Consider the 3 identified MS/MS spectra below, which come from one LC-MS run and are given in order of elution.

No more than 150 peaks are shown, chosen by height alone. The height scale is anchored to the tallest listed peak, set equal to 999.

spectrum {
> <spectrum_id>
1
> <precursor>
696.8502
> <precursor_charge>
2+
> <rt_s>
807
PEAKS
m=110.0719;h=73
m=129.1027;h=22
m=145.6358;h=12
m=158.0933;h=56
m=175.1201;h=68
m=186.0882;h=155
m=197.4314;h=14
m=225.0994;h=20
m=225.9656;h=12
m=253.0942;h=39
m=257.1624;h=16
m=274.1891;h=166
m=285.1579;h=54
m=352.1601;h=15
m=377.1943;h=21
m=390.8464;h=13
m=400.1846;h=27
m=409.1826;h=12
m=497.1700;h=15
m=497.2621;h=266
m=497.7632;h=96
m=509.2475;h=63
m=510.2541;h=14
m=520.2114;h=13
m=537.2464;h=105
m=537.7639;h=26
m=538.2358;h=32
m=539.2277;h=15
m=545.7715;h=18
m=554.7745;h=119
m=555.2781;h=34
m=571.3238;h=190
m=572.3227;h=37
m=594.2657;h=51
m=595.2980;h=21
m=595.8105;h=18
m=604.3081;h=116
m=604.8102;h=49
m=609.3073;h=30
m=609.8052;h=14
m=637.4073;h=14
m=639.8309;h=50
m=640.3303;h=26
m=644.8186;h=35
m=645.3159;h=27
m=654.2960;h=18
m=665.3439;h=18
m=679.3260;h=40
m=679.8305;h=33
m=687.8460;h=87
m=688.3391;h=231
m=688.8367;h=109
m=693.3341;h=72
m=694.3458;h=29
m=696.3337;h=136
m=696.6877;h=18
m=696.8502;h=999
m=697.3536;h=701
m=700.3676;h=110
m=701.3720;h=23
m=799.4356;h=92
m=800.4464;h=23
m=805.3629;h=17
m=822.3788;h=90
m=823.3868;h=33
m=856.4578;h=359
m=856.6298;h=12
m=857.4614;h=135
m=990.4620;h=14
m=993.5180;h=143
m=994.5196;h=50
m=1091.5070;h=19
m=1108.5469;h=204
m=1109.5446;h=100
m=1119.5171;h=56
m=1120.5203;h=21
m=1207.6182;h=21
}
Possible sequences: {"NAVDHGVEPAEVR": 0.99}
Peak identities: 110.0719 (immonium H), 158.0933 (a2), 175.1201 (y1), 186.0882 (b2), 225.0994 (int DH-CO), 253.0942 (int DH), 257.1624 (a3), 274.1891 (y2), 285.1579 (b3), 400.1846 (b4), 409.1826 (int VDHG), 497.2621 (y9++), 497.7632 (y9++ M+1), 509.2475 (a5), 510.2541 (a5 M+1), 537.2464 (b5), 545.7715 (y10-H2O++), 554.7745 (y10++), 555.2781 (y10++ M+1), 571.3238 (y5), 572.3227 (y5 M+1), 594.2657 (b6), 604.3081 (y11++), 604.8102 (y11++ M+1), 639.8309 (y12++), 640.3303 (y12++ M+1), 665.3439 (a7), 687.8460 (parent-H2O++), 688.3391 (parent-NH3++), 688.8367 (parent-NH3++ M+1), 693.3341 (b7), 696.8502 (parent++), 697.3536 (parent++ M+1), 700.3676 (y6), 701.3720 (y6 M+1), 799.4356 (y7), 800.4464 (y7 M+1), 822.3788 (b8), 823.3868 (b8 M+1), 856.4578 (y8), 857.4614 (y8 M+1), 990.4620 (b10), 993.5180 (y9), 994.5196 (y9 M+1), 1108.5469 (y10), 1109.5446 (y10 M+1), 1119.5171 (b11), 1120.5203 (b11 M+1), 1207.6182 (y11)

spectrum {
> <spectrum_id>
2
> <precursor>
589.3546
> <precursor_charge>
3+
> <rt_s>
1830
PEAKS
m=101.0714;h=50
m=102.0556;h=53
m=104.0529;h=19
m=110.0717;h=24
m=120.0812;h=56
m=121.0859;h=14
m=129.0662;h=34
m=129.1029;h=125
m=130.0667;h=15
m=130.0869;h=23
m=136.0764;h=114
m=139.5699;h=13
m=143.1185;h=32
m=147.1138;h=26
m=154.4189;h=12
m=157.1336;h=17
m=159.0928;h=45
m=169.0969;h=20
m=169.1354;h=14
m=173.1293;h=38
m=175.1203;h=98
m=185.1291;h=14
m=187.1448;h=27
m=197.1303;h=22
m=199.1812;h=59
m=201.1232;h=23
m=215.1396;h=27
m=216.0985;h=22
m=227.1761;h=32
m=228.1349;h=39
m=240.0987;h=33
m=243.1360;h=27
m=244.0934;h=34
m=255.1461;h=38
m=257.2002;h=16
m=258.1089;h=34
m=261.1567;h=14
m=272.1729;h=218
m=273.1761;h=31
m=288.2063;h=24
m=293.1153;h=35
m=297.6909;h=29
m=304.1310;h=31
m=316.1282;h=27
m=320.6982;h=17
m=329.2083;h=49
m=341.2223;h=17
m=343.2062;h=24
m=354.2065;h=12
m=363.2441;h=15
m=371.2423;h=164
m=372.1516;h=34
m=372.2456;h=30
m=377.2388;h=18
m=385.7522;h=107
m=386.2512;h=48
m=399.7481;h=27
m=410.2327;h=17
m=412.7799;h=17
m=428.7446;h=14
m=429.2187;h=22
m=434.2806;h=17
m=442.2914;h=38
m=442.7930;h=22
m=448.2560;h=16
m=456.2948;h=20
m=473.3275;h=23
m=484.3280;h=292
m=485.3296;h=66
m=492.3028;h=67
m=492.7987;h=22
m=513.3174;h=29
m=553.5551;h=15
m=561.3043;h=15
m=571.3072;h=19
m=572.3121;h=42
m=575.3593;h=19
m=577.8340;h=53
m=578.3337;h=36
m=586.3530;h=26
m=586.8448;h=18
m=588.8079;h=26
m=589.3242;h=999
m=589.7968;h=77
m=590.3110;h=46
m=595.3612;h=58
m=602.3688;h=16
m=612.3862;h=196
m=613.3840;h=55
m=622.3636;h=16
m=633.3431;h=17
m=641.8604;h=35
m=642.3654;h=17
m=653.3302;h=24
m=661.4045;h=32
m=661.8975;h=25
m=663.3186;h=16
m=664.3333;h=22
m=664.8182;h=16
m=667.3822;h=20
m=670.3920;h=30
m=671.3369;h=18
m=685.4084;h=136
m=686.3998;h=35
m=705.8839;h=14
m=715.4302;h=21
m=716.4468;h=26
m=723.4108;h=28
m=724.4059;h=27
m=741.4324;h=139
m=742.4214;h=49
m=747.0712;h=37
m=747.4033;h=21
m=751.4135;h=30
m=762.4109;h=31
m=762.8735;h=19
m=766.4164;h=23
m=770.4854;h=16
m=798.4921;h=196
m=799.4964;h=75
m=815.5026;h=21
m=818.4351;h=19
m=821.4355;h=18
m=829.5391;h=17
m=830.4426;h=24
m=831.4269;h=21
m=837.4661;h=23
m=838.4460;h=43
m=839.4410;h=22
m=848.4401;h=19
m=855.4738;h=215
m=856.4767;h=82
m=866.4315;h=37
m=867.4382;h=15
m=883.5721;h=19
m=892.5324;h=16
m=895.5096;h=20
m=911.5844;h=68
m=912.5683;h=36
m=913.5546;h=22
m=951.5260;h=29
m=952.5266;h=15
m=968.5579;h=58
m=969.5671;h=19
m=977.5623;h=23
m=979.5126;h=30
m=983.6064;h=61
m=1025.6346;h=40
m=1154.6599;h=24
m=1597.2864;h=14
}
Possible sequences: {"KKWEILLNEQLVPR": 0.99}
Peak identities: 101.0714 (immonium Q), 102.0556 (immonium E), 129.1029 (b2++), 159.0928 (immonium W), 169.1354 (int VP-CO), 175.1203 (y1), 197.1303 (int VP), 199.1812 (int IL-CO), 215.1396 (int EI-CO), 216.0985 (int NE-CO), 227.1761 (int IL), 228.1349 (int LN), 240.0987 (int EQ-H2O), 243.1360 (int EI), 244.0934 (int NE), 255.1461 (y2-NH3), 257.2002 (b2), 258.1089 (int EQ), 272.1729 (y2), 273.1761 (y2 M+1), 316.1282 (int WE), 341.2223 (int LLN), 343.2062 (b5++), 371.2423 (y3), 372.1516 (int NEQ), 372.2456 (y3 M+1), 399.7481 (b6++), 429.2187 (int WEI), 456.2948 (b7++), 484.3280 (y4), 485.3296 (y4 M+1), 513.3174 (b8++), 572.3121 (b4), 577.8340 (b9++), 578.3337 (b9++ M+1), 595.3612 (y5-NH3), 612.3862 (y5), 613.3840 (y5 M+1), 633.3431 (b10-NH3++), 641.8604 (b10++), 642.3654 (b10++ M+1), 685.4084 (b5), 723.4108 (y6-H2O), 741.4324 (y6), 798.4921 (b6), 799.4964 (b6 M+1), 837.4661 (y7-H2O), 838.4460 (y7-NH3), 855.4738 (y7), 856.4767 (y7 M+1), 911.5844 (b7), 951.5260 (y8-NH3), 952.5266 (y8-NH3 M+1), 968.5579 (y8), 969.5671 (y8 M+1), 1025.6346 (b8), 1154.6599 (b9)

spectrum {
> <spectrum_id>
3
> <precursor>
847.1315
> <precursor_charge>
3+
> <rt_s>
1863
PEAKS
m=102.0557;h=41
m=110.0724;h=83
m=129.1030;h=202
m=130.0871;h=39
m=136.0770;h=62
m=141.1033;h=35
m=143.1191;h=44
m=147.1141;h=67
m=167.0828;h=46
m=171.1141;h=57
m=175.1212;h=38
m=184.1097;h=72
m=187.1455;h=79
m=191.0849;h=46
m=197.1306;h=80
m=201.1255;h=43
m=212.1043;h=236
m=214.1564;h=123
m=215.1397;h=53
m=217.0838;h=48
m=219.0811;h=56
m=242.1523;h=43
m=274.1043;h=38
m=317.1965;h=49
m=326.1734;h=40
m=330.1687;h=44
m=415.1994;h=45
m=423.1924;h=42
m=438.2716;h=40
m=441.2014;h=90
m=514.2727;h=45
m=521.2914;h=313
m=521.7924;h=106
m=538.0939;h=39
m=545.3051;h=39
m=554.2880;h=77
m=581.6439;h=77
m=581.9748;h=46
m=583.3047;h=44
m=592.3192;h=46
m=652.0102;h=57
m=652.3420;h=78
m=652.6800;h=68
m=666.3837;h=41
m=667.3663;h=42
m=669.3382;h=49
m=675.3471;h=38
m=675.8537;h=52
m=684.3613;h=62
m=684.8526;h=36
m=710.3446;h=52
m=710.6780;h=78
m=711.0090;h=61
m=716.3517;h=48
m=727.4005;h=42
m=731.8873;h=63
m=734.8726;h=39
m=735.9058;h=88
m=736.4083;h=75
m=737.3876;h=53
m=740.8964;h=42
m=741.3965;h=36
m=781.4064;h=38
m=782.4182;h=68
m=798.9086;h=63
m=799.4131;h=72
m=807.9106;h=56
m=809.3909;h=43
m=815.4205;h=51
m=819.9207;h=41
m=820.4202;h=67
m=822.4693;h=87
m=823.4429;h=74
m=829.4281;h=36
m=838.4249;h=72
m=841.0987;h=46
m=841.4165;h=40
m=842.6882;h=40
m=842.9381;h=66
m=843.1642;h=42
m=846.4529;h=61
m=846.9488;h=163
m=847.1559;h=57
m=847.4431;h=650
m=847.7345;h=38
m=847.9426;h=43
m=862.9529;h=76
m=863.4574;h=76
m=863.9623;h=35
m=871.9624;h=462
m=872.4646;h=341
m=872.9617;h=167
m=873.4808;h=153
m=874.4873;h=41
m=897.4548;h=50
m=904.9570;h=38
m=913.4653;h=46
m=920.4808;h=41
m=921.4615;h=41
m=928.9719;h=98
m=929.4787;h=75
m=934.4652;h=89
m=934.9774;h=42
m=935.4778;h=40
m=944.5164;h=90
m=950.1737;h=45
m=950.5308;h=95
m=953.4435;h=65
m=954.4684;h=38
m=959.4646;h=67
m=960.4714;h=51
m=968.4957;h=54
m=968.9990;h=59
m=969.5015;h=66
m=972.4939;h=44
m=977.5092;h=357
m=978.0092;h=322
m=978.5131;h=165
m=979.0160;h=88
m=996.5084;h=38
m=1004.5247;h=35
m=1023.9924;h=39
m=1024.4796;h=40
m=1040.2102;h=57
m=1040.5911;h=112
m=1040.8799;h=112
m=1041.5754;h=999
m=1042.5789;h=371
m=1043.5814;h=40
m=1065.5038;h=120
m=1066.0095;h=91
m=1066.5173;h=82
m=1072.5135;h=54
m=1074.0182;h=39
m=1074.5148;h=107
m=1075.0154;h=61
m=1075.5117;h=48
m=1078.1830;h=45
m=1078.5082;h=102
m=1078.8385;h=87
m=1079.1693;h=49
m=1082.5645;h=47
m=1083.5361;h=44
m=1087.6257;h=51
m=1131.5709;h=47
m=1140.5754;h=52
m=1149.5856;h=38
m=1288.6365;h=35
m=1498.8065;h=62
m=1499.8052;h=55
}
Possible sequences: {"SMLTVHIDGKTTTIPAGGTILDAAR": 0.90}
Peak identities: 110.0724 (immonium H), 175.1212 (y1), 191.0849 (a2), 219.0811 (b2), 317.1965 (y3), 326.1734 (b6-H2O++), 415.1994 (b4-H2O), 514.2727 (b5-H2O), 521.2914 (y11++), 521.7924 (y11++ M+1), 545.3051 (y5), 583.3047 (b11-H2O++), 592.3192 (b11++), 669.3382 (b6), 684.3613 (b13-H2O++), 684.8526 (b13-NH3++), 740.8964 (b14-H2O++), 741.3965 (b14-H2O++ M+1), 782.4182 (b7), 873.4808 (y9), 874.4873 (y9 M+1), 897.4548 (b8), 944.5164 (y10), 954.4684 (b9), 1041.5754 (y11), 1042.5789 (y11 M+1), 1043.5814 (y11 M+2), 1082.5645 (b10), 1498.8065 (b14), 1499.8052 (b14 M+1)

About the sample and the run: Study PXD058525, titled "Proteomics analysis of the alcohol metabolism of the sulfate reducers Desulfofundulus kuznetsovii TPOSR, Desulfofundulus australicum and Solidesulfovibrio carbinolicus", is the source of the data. Experimental condition: material: cells; genotype: wild type; treatment: electron donor: methanol; dose: 20 mM; medium: sulfate basal medium with cobalt and vitamin B12; time: mid-exponential phase. The digestion used trypsin. Acquired on Orbitrap Exploris 480 with HCD.